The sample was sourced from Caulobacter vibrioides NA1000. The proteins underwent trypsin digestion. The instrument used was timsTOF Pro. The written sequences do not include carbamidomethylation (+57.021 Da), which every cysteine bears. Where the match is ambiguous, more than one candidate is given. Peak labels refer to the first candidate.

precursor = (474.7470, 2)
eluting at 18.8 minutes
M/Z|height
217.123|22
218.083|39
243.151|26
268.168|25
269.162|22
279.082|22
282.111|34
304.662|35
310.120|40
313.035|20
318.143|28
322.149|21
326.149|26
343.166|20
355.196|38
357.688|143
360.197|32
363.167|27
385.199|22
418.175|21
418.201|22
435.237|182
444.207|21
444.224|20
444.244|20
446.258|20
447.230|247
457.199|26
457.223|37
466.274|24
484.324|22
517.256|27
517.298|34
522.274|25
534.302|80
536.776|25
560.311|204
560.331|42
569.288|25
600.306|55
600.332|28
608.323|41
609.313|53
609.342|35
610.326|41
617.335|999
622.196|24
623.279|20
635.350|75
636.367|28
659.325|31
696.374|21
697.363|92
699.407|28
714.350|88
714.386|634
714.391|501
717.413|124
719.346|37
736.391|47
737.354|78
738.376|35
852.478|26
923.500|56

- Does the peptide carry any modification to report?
  No modification to report.

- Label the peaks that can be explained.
  360.20 (y3); 447.23 (y4); 560.31 (y5); 617.34 (y6); 714.39 (y7); 600.31 (y6-NH3); 696.37 (y7-H2O); 697.36 (y7-NH3); 318.14 (int(YPG)); 355.20 (int(PGLS))

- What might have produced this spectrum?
  1. AYPGLSNAR (high)

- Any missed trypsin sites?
  Zero missed sites.